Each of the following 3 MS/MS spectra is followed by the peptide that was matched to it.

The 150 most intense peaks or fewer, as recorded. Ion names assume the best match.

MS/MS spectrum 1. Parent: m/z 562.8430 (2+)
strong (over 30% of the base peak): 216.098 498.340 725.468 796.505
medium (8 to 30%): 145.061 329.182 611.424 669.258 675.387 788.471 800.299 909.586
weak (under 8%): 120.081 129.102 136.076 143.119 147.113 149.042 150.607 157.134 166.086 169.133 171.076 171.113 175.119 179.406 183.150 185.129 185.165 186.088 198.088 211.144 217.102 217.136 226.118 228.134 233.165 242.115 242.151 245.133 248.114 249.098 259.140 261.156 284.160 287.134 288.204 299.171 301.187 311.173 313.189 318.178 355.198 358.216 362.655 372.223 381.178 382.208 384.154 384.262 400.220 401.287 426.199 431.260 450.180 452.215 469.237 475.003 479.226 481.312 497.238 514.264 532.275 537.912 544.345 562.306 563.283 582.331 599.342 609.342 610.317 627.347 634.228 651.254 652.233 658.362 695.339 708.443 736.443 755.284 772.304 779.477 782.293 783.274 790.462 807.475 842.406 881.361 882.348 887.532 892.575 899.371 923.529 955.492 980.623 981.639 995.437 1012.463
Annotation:
y1: 175.119
y2: 288.204
y3: 401.287
y4: 498.340
y5: 611.424
y6: 725.468
y7: 796.505
y8: 909.586
y9: 980.623
b2: 145.061
b3: 216.098
b4: 329.182
b5: 400.220
b6: 514.264
b7: 627.347
y3-NH3: 384.262
y4-NH3: 481.312
y6-NH3: 708.443
y7-NH3: 779.477
b3-H2O: 198.088
b4-H2O: 311.173
b5-H2O: 382.208
b6-NH3: 497.238
b7-H2O: 609.342
b7-NH3: 610.317
a4: 301.187
a5: 372.223
int. AL-CO: 157.134
int. LP-CO: 183.150
int. AL: 185.129
int. AN: 186.088
int. LP: 211.144
int. NL: 228.134
int. GAL: 242.151
int. LAN: 299.171
int. GALA: 313.189
b3 M+1: 217.102
ID: SGALANLPLIR [high]
Mods: none; Calculated monoisotopic mass: 1123.6713 Da; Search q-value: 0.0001

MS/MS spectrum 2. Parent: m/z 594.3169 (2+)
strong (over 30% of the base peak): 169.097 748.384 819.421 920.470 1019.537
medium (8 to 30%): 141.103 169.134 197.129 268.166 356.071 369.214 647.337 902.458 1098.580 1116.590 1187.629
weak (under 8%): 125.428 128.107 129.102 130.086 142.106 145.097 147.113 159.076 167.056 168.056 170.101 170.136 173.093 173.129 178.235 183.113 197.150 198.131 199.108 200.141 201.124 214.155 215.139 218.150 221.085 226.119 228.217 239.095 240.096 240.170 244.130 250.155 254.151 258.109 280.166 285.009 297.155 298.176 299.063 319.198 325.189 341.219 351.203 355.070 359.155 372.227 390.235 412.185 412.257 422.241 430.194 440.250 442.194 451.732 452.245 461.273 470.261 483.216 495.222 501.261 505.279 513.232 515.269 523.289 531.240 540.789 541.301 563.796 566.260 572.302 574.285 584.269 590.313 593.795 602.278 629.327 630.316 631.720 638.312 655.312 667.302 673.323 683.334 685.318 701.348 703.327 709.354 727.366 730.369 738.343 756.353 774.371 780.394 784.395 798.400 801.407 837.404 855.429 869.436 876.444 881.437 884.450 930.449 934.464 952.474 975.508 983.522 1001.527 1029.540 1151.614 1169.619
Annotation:
y1: 147.113
y2: 218.150
y3: 319.198
y4: 390.235
y5: 461.273
y6: 590.313
y7: 647.337
y8: 748.384
y9: 819.421
y10: 920.470
y11: 1019.537
y12: 1116.590
b2: 169.097
b3: 268.166
b4: 369.214
b5: 440.250
b6: 541.301
b8: 727.366
b9: 798.400
b10: 869.436
y1-H2O: 129.102
y1-NH3: 130.086
y2-H2O: 200.141
y2-NH3: 201.124
y4-H2O: 372.227
y6-H2O: 572.302
y7-H2O: 629.327
y7-NH3: 630.316
y8-H2O: 730.369
y9-H2O: 801.407
y10-H2O: 902.458
y10-H2O^2: 451.732
y11-H2O: 1001.527
y12-H2O: 1098.580
b3-H2O: 250.155
b4-H2O: 351.203
b5-H2O: 422.241
b6-H2O: 523.289
b8-H2O: 709.354
b9-H2O: 780.394
b11-H2O: 952.474
a2: 141.103
a3: 240.170
a4: 341.219
a5: 412.257
precursor: 1187.629
int. TA-CO: 145.097
int. TG: 159.076
int. PV-CO: 169.134
int. TA: 173.093
int. PV: 197.129
int. AAT-H2O: 226.119
int. GEA-H2O: 240.096
int. AAT: 244.130
int. GEA: 258.109
int. PVT-H2O: 280.166
int. PVT: 298.176
int. ATGE: 359.155
int. PVTAT: 470.261
a2 M+1: 142.106
b2 M+1: 170.101
int. PV-CO M+1: 170.136
int. PV M+1: 198.131
ID: APVTATGEAATAK [high]
Mods: none; Calculated monoisotopic mass: 1186.6194 Da; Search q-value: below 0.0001

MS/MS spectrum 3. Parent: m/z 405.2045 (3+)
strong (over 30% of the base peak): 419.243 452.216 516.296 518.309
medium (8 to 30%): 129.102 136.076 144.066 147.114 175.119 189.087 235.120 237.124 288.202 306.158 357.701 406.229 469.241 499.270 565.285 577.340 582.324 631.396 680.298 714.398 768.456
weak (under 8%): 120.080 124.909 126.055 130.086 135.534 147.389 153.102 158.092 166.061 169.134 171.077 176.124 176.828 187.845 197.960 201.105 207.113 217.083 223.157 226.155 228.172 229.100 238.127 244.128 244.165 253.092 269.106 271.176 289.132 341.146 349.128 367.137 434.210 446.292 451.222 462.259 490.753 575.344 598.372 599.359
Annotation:
y1: 175.119
y2: 306.158
y3: 419.243
y4: 518.309
y5: 631.396
y6: 768.456
y8^2: 499.270
b2: 217.083
y1-NH3: 158.092
y2-NH3: 289.132
y8-NH3^2: 490.753
a2: 189.087
int. NDH: 367.137
y1 M+1: 176.124
ID: DTNDHIVIMR [high]
Mods: none; Calculated monoisotopic mass: 1212.5921 Da; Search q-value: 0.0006

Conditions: Species in the dataset: Spodoptera frugiperda and Trichoplusia ni. Proteins were proteolysed with trypsin. Peaks come from MaxQuant's processed lists, in which most multiply charged fragments are given as 1+.